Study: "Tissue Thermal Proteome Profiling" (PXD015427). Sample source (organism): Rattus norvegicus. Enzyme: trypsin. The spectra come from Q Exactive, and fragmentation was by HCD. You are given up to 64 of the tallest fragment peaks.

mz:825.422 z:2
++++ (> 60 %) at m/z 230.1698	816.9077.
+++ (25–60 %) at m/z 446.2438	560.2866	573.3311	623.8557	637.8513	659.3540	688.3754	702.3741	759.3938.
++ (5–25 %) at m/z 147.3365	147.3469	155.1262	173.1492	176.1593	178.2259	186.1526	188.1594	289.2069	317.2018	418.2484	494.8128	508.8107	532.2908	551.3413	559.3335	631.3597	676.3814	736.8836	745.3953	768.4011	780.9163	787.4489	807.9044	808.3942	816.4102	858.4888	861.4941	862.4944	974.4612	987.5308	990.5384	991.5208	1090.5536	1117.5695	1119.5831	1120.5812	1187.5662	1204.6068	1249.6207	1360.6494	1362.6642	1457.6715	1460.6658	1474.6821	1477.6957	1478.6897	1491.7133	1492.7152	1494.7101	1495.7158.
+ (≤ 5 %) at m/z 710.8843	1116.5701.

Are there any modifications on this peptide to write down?
Yes, this peptide has a TMT 6/10/11-plex tag on the N-terminus and a TMT 6/10/11-plex tag on K5.

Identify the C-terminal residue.
That is asparagine (N).

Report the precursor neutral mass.
It comes to 1648.829 Da, via (m/z − 1.00728) × 2.

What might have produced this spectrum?
[TMT6plex]-SENVK[TMT6plex]EEENN
Certainty: 99%
Could also be: none in contention

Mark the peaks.
230.1698 whole tag
289.2069 a1
317.2018 b1
418.2484 a2
446.2438 b2
508.8107 b5++
532.2908 a3
560.2866 b3
573.3311 b6++
631.3597 a4
637.8513 b7++
659.3540 b4
702.3741 b8++
745.3953 internal K[TMT6plex]EEE
759.3938 b9++
816.4102 parent-H2O++
816.9077 parent-NH3++
974.4612 y6-NH3
1090.5536 y7
1187.5662 y8-NH3
1204.6068 y8

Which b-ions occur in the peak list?
b1, b2, b3, b4, b5, b6, b7, b8 and b9.

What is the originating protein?
Sperm surface protein Sp17 (Spa17, A6KRK5), residues 139 to 148.

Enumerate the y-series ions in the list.
y7 and y8.

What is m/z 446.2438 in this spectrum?
The ion at m/z 446.2438 is b2, corresponding to the first 2 residues (SE), charge 1+.